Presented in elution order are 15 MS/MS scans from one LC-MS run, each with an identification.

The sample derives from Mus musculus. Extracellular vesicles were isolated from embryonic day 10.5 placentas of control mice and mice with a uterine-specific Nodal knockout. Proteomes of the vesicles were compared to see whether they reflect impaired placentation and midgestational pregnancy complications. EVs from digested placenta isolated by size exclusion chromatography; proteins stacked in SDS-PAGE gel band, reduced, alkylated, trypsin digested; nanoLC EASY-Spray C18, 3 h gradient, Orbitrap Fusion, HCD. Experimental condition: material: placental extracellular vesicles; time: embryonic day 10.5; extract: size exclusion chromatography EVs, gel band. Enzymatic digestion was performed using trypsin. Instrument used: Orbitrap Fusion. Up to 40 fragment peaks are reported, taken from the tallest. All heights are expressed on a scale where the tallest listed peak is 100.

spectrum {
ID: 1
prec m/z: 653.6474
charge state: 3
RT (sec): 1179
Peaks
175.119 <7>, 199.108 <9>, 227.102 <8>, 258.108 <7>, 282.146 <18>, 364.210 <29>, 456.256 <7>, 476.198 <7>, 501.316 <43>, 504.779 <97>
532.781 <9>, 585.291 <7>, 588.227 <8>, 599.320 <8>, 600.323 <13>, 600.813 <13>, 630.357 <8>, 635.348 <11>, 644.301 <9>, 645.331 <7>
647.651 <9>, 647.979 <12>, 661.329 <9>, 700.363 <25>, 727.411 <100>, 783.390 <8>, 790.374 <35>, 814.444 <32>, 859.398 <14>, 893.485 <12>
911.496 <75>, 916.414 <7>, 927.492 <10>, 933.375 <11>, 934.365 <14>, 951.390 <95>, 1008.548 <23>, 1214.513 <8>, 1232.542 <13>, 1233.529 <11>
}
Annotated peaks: y4 = 501.316; y5 = 630.357; y6 = 727.411; y6(2+) = 364.210; y7 = 814.444; y8 = 911.496; y8(2+) = 456.256; y9 = 1008.548; y9(2+) = 504.779; y10(2+) = 585.291; b5 = 661.329; b6 = 790.374; b7 = 951.390; b7(2+) = 476.198; y8-H2O = 893.485; b5-NH3 = 644.301; b7-H2O = 933.375; b7-NH3 = 934.365; b10-H2O = 1214.513; parent-H2O(3+) = 647.651; parent-NH3(3+) = 647.979; int(PT) = 199.108; int(PE) = 227.102; int(QE) = 258.108; int(PPS) = 282.146
Ranked matches:
1. KFQEQEC[+58.0055]PPSPEPTRK (strong, 90%)
Precursor neutral mass: 1957.920 Da

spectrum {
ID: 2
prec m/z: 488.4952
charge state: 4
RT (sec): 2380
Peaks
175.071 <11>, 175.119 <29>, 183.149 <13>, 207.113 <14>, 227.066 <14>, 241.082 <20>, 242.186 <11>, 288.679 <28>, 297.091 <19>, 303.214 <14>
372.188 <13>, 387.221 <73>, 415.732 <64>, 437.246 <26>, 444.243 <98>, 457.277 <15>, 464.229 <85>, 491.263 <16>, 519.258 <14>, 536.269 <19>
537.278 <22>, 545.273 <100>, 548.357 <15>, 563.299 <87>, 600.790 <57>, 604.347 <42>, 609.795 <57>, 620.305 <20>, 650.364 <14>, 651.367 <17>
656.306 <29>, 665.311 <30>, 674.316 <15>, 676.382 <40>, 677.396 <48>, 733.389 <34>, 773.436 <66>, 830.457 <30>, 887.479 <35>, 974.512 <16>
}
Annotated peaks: y1 = 175.119; y2 = 303.214; y3 = 464.229; y4 = 563.299; y5 = 676.382; y6 = 773.436; y6(2+) = 387.221; y7 = 830.457; y7(2+) = 415.732; y8 = 887.479; y8(2+) = 444.243; y9 = 974.512; y10(2+) = 545.273; y11(2+) = 609.795; y12(2+) = 674.316; b2 = 242.186; b5 = 457.277; b6 = 604.347; b7 = 733.389; y10-H2O(2+) = 536.269; y11-H2O(2+) = 600.790; y12-H2O(2+) = 665.311
Ranked matches:
1. IKGASFEEDSGGPLVC[+58.0055]KR (strong, 90%)
Precursor neutral mass: 1949.952 Da

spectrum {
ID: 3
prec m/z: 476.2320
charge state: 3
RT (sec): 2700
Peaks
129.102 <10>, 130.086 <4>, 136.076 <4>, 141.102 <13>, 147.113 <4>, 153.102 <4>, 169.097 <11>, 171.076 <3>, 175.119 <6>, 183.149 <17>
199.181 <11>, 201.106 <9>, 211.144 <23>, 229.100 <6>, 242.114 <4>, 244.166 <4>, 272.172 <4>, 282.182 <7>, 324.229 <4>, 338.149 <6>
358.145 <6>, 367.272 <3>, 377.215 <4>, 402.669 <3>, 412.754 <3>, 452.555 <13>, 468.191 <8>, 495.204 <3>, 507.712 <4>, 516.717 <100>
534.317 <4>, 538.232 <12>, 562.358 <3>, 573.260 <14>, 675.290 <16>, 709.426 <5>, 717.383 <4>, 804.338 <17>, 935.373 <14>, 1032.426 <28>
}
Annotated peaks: y1 = 175.119; y3 = 377.215; y4 = 538.232; y5 = 675.290; y5(2+) = 338.149; y6 = 804.338; y6(2+) = 402.669; y7 = 935.373; y7(2+) = 468.191; y8 = 1032.426; y8(2+) = 516.717; y9(2+) = 573.260; y11(3+) = 452.555; b2 = 169.097; b3 = 282.182; y8-H2O(2+) = 507.712; a2 = 141.102; int(PL-CO) = 183.149; int(PM-CO) = 201.106; int(PL) = 211.144; int(PM) = 229.100; int(PLI) = 324.229; int(PME) = 358.145; int(PMEH) = 495.204
Ranked matches:
1. APLIPMEHC[+58.0055]TTR (strong, 90%)
Precursor neutral mass: 1425.674 Da

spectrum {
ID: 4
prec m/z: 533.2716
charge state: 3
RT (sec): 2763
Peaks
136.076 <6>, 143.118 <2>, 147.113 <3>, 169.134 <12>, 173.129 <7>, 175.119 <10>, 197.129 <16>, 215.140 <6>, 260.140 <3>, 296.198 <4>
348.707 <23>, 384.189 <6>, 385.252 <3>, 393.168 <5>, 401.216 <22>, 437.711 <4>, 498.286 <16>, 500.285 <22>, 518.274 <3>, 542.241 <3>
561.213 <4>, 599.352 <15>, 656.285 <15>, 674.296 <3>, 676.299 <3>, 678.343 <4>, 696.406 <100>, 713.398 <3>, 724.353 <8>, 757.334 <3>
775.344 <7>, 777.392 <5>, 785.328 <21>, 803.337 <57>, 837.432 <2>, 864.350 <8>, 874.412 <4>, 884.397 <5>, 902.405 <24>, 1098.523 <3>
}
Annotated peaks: y1 = 175.119; y3 = 401.216; y4 = 500.285; y5 = 599.352; y6 = 696.406; y6(2+) = 348.707; y11(2+) = 678.343; b5 = 674.296; b6 = 803.337; b7 = 902.405; b9 = 1098.523; y3-NH3 = 384.189; b4-H2O = 542.241; b5-H2O = 656.285; b6-H2O = 785.328; b6-H2O(2+) = 393.168; b7-H2O = 884.397; a2 = 215.140; a6 = 775.344; a7 = 874.412; int(VP-CO) = 169.134; int(VP) = 197.129; int(VPV) = 296.198; int(C[+58.0055]RNE) = 561.213
Ranked matches:
1. ELC[+58.0055]RNEVPVVPER (strong, 90%)
Precursor neutral mass: 1596.793 Da

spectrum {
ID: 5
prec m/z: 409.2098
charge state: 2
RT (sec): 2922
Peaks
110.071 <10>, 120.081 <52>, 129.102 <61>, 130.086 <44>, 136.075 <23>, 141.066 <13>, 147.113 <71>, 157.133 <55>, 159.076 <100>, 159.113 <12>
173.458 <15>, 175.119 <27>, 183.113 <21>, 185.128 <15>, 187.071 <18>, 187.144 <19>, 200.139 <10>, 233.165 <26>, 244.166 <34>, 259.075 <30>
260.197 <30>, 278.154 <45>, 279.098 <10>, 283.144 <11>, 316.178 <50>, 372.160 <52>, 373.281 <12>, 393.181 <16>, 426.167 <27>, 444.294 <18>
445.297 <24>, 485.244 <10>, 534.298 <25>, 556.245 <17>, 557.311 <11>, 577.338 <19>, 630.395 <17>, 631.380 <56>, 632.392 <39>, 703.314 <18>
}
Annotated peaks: y1 = 147.113; y2 = 260.197; y3 = 373.281; y4 = 534.298; y5(2+) = 316.178; b2 = 187.071; y1-H2O = 129.102; y1-NH3 = 130.086; a2 = 159.076; int(PC[+58.0055]L) = 372.160; int(PC[+58.0055]LL) = 485.244
Ranked matches:
1. DAPC[+58.0055]LLK (strong, 90%)
Precursor neutral mass: 816.405 Da

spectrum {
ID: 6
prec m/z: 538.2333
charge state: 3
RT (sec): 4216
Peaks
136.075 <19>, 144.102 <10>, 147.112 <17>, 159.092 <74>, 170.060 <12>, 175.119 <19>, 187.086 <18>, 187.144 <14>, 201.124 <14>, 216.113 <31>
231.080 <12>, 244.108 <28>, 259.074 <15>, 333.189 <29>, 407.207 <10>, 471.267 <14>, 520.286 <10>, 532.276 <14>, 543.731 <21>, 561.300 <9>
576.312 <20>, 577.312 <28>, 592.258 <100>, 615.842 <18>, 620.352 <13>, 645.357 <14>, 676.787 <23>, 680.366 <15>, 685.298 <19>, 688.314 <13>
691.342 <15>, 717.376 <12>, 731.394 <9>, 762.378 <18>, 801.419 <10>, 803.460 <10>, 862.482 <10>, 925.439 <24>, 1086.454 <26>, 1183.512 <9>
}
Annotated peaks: y1 = 175.119; y3 = 333.189; y5 = 576.312; y6 = 691.342; y7 = 762.378; y8 = 925.439; y9 = 1086.454; y9(2+) = 543.731; y10 = 1183.512; y10(2+) = 592.258; y11(2+) = 685.298; b2 = 244.108; y11-NH3(2+) = 676.787; a2 = 216.113; int(PC[+58.0055]-CO) = 231.080; int(PC[+58.0055]) = 259.074; imm Y = 136.075; imm W = 159.092
Ranked matches:
1. GWWPC[+58.0055]YADKDGTR (strong, 90%)
Precursor neutral mass: 1611.678 Da

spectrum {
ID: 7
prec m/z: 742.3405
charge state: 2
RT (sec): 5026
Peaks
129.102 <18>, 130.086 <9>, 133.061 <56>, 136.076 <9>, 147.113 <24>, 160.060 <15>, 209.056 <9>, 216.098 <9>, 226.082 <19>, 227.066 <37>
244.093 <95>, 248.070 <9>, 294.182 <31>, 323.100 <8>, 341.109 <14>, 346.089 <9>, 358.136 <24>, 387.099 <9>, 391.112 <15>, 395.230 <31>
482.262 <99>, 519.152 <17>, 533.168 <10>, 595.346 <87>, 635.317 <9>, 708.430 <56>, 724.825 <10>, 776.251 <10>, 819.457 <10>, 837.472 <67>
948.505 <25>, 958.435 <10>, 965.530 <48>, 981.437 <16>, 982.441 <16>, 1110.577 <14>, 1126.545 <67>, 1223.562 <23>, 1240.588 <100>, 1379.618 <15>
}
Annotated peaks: y1 = 147.113; y2 = 294.182; y3 = 395.230; y4 = 482.262; y5 = 595.346; y6 = 708.430; y7 = 837.472; y8 = 965.530; y9 = 1126.545; y10 = 1240.588; b2 = 244.093; b3 = 358.136; b4 = 519.152; b6 = 776.251; y1-H2O = 129.102; y1-NH3 = 130.086; y7-H2O = 819.457; y8-NH3 = 948.505; y10-NH3 = 1223.562; b2-H2O = 226.082; b2-NH3 = 227.066; b3-NH3 = 341.109; a2 = 216.098; int(NC[+58.0055]QE) = 533.168
Ranked matches:
1. DQNC[+58.0055]QEILSTFK (strong, 90%)
Precursor neutral mass: 1482.666 Da

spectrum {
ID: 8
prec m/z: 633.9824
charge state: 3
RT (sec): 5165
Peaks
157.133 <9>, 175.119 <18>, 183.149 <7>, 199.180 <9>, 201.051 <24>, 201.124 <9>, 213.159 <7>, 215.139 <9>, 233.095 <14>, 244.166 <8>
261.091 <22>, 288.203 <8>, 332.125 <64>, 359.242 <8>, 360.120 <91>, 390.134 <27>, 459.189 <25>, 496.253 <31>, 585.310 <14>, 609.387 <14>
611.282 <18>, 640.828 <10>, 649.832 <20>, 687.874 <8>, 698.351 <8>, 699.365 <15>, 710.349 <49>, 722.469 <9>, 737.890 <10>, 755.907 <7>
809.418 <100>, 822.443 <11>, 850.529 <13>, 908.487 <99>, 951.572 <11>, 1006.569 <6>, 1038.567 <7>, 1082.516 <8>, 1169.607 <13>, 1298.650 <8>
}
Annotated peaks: y1 = 175.119; y3 = 359.242; y5 = 609.387; y6 = 722.469; y8 = 850.529; y9 = 951.572; y11 = 1169.607; y11(2+) = 585.310; y12 = 1298.650; y12(2+) = 649.832; y13(2+) = 699.365; y14(2+) = 755.907; b2 = 261.091; b3 = 390.134; y12-H2O(2+) = 640.828; a2 = 233.095
Ranked matches:
1. MEEIVEGC[+58.0055]TGALHILAR (strong, 90%)
Precursor neutral mass: 1898.925 Da

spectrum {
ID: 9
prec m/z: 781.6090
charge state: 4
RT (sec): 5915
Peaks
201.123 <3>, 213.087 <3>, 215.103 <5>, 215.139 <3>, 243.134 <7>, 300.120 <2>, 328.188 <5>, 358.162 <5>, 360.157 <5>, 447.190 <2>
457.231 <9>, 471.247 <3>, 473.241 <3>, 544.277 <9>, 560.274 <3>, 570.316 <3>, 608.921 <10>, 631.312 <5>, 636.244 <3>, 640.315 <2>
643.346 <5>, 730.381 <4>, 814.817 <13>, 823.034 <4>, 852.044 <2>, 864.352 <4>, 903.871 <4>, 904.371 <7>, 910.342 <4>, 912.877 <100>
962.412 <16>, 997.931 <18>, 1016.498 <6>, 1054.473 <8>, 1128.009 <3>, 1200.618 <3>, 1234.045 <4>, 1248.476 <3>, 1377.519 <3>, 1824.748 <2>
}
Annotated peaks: y5 = 636.244; y7 = 910.342; y10 = 1248.476; y11 = 1377.519; y14(2+) = 814.817; y15(2+) = 864.352; y16 = 1824.748; y16(2+) = 912.877; y16(3+) = 608.921; y17(2+) = 962.412; y18(2+) = 997.931; y19(2+) = 1054.473; y20(2+) = 1128.009; y22(2+) = 1234.045; y22(3+) = 823.034; y23(3+) = 852.044; b2 = 215.103; b3 = 328.188; b4 = 457.231; b5 = 570.316; b9 = 1016.498; b11 = 1200.618; y16-H2O(2+) = 903.871; y16-NH3(2+) = 904.371; int(IS) = 201.123; int(PD) = 213.087; int(LE-CO) = 215.139; int(LE) = 243.134; int(SPD) = 300.120; int(DLE) = 358.162; int(PDF) = 360.157; int(SPDF) = 447.190; int(DLEI) = 471.247; int(PDFL) = 473.241; int(PDFLA) = 544.277; int(PDFLAV) = 643.346
Ranked matches:
1. VDLEISPDFLAVPVGGHENSHC[+58.0055]IC[+58.0055]GNER (strong, 90%)
Precursor neutral mass: 3122.407 Da

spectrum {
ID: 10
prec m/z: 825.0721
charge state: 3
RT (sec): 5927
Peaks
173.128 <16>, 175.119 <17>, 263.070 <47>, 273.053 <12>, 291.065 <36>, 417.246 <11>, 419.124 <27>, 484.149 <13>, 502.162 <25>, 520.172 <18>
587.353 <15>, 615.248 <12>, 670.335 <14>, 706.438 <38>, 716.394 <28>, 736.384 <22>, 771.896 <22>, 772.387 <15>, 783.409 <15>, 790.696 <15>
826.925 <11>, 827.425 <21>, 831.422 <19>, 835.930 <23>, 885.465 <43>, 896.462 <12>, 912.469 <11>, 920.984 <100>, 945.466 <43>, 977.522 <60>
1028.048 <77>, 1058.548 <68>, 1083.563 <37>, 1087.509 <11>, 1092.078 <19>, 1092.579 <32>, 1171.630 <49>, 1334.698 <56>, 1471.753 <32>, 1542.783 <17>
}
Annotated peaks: y1 = 175.119; y3 = 417.246; y5 = 587.353; y6 = 716.394; y7 = 831.422; y8 = 945.466; y9 = 1058.548; y10 = 1171.630; y11 = 1334.698; y12 = 1471.753; y12(2+) = 736.384; y13 = 1542.783; y13(2+) = 771.896; y14(2+) = 835.930; y15(2+) = 885.465; y16(2+) = 920.984; y17(2+) = 977.522; y18(2+) = 1028.048; y19(2+) = 1092.078; b2 = 291.065; b3 = 419.124; b4 = 520.172; y14-H2O(2+) = 826.925; y14-NH3(2+) = 827.425; y16-NH3(2+) = 912.469; y19-NH3(2+) = 1083.563; b2-H2O = 273.053; b4-H2O = 502.162; b5-H2O = 615.248; a2 = 263.070; y13(2+)+i = 772.387; y19(2+)+i = 1092.579
Ranked matches:
1. C[+58.0055]EQTLAVQAHYILNDEAVLER (strong, 90%)
Precursor neutral mass: 2472.194 Da

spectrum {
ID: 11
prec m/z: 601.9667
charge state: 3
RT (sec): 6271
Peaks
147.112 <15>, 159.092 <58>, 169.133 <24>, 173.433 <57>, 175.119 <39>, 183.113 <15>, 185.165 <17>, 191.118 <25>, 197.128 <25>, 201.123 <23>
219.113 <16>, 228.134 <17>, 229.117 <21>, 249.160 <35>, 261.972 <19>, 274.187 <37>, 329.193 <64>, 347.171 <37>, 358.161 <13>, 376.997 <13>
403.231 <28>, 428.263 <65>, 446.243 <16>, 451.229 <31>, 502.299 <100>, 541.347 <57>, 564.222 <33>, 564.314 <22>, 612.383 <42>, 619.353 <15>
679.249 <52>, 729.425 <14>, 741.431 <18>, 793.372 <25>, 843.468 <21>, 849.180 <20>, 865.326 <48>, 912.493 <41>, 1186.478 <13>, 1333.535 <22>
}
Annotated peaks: y1 = 175.119; y3 = 329.193; y4 = 428.263; y5 = 541.347; y6 = 612.383; y7 = 741.431; y9 = 912.493; b2 = 219.113; b3 = 347.171; b4 = 446.243; a2 = 191.118; int(QV) = 228.134; imm W = 159.092
Ranked matches:
1. AFQVWC[+58.0055]VGNEALVGPR (strong, 90%)
Precursor neutral mass: 1802.878 Da

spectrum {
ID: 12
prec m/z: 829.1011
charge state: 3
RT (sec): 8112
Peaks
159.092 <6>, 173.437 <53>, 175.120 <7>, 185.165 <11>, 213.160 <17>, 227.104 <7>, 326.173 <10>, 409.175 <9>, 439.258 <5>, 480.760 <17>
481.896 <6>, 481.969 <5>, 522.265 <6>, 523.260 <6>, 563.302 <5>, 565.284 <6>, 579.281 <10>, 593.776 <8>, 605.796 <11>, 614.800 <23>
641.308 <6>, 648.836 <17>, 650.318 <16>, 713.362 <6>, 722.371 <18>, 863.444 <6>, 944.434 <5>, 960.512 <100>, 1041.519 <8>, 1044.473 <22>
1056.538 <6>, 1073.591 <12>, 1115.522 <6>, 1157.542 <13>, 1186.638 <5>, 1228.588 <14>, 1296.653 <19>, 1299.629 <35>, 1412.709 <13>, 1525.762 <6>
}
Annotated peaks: y3 = 409.175; y4 = 522.265; y7 = 863.444; y8 = 960.512; y8(2+) = 480.760; y9 = 1073.591; b9 = 1044.473; b10 = 1157.542; b10(2+) = 579.281; b11 = 1228.588; b11(2+) = 614.800; b12 = 1299.629; b12(2+) = 650.318; b13 = 1412.709; b11-H2O(2+) = 605.796; b12-H2O(2+) = 641.308; int(VI-CO) = 185.165; int(VI) = 213.160; int(PE) = 227.104; int(PEV) = 326.173; int(IPEV) = 439.258; int(PEVILC[+58.0055]) = 713.362
Ranked matches:
1. TLSAEHEEFIAALIPEVILC[+58.0055]TK (strong, 90%)
Precursor neutral mass: 2484.281 Da

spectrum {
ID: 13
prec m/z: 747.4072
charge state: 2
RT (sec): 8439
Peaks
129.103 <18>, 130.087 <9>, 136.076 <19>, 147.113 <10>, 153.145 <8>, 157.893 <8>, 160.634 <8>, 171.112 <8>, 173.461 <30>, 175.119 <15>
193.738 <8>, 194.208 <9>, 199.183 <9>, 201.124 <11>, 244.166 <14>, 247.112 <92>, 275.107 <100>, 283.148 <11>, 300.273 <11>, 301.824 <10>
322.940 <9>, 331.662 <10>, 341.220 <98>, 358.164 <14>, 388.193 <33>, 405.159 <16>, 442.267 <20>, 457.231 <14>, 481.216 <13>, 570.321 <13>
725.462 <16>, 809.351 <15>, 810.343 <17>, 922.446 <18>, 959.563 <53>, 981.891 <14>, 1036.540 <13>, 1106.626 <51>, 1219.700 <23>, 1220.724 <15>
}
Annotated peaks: y1 = 147.113; y2 = 244.166; y3 = 341.220; y4 = 442.267; y7 = 725.462; y9 = 959.563; y10 = 1106.626; y11 = 1219.700; b2 = 275.107; b3 = 388.193; y1-H2O = 129.103; y1-NH3 = 130.087; a2 = 247.112; int(AV) = 171.112; int(VT) = 201.124; y11+i = 1220.724
Ranked matches:
1. C[+58.0055]LLFSFLAVTPPK (strong, 90%)
Precursor neutral mass: 1492.800 Da

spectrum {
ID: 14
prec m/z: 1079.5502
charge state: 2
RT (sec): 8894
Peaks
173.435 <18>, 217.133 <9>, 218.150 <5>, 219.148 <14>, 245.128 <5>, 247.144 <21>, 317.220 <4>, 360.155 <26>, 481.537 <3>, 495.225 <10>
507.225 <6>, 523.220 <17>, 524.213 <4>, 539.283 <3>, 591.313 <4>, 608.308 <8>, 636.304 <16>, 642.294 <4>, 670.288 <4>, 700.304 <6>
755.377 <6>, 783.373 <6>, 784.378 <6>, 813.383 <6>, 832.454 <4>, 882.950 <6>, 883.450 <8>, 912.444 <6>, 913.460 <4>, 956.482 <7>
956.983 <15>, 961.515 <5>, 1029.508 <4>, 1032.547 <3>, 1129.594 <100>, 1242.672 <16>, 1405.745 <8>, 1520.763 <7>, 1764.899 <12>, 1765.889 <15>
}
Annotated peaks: y2 = 218.150; y3 = 317.220; y5 = 591.313; y7 = 832.454; y8 = 961.515; y9 = 1032.547; y10 = 1129.594; y11 = 1242.672; y12 = 1405.745; y13 = 1520.763; y15 = 1764.899; y15(2+) = 882.950; y16(2+) = 956.482; b2 = 247.144; b8 = 1029.508; a2 = 219.148; int(FP-CO) = 217.133; int(FP) = 245.128; int(PFD) = 360.155; int(FPFD) = 507.225; int(PFDY) = 523.220; int(PAEQL) = 539.283; int(PFDYL) = 636.304; int(PAEQLC[+58.0055]) = 700.304; y15(2+)+i = 883.450; y16(2+)+i = 956.983; y15+i = 1765.889
Ranked matches:
1. FVFPFDYLPAEQLC[+58.0055]IVAK (strong, 90%)
Precursor neutral mass: 2157.086 Da

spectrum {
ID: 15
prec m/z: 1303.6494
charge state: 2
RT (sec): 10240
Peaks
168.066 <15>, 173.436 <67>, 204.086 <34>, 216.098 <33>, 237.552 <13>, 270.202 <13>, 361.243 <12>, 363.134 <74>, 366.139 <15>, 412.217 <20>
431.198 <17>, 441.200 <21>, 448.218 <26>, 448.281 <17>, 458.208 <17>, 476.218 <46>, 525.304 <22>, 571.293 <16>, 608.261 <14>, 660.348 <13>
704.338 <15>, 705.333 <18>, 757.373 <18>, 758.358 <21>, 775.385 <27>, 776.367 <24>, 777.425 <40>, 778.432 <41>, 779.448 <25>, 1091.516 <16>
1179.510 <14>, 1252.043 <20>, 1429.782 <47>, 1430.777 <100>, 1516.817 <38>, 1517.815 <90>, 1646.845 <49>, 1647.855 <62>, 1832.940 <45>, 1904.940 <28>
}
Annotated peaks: y3 = 361.243; y4 = 448.281; y7 = 777.425; y13 = 1429.782; y14 = 1516.817; b3 = 216.098; b4 = 363.134; b5 = 476.218; b7 = 704.338; b8 = 775.385; b5-CH4SO = 412.217; b5-H2O = 458.208; b6-CH4SO = 525.304; b6-H2O = 571.293; b8-H2O = 757.373; a5 = 448.218; int(PLDD) = 441.200; y7+i = 778.432; y7+2i = 779.448
Ranked matches:
1. SGAM(ox)ILDAWESPLDDLVSELSTIK (strong, 90%)
Mass error: +0.4 ppm | Precursor neutral mass: 2605.284 Da